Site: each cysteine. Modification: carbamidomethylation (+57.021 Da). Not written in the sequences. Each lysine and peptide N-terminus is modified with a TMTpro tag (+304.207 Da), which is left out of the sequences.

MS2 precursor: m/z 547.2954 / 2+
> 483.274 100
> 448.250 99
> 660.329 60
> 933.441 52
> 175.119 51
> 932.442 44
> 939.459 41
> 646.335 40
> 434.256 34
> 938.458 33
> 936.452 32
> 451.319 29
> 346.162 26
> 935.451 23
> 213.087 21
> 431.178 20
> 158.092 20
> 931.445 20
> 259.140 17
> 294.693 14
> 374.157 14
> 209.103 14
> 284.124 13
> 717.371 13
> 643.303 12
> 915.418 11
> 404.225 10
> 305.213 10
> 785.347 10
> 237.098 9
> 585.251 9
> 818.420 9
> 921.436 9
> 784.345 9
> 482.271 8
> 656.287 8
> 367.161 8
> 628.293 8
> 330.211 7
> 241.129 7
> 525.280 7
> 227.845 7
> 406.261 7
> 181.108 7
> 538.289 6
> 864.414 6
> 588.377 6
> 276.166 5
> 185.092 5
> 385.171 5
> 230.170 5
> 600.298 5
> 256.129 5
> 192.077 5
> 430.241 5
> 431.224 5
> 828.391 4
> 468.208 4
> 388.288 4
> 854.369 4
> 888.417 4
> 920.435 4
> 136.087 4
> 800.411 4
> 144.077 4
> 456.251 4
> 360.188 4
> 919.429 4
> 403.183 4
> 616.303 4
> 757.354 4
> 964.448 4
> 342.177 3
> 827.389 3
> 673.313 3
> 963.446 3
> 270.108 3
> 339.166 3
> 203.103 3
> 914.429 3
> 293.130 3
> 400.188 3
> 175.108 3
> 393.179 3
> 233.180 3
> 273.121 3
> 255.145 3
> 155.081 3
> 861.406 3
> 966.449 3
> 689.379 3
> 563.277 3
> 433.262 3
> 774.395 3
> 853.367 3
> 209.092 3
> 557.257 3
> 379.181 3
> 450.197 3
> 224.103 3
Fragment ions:
m/z 158.092: y1-NH3
m/z 175.119: y1
m/z 259.140: y2-NH3
m/z 276.166: y2
m/z 284.124: internal PDA
m/z 305.213: whole tag
m/z 360.188: y3-NH3
m/z 385.171: internal PDAT
m/z 406.261: a1
m/z 430.241: y4-H2O
m/z 431.224: y4-NH3
m/z 434.256: b1
m/z 448.250: y4
m/z 538.289: p-H2O 2+
m/z 563.277: y5
m/z 643.303: y6-NH3
m/z 646.335: b3
m/z 660.329: y6
m/z 689.379: a4
m/z 717.371: b4
m/z 800.411: b5-H2O
m/z 818.420: b5
Sequences that fit:
1) EPDATTR, probability 99%
Modified residues: only the fixed ones; Molecular formula: C39[13C]7H77N11[15N]2O17; Calculated mass: 1092.5736 Da; Matched intensity: 35%; Bond coverage: 6 of 6; Residues whose order the peaks leave open: none

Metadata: The origin of the sample is Homo sapiens. Experimental condition: method: TMTpro 18-plex, Orbitrap HCD MS2. The proteins underwent trypsin digestion. The peptide ions were fragmented by HCD.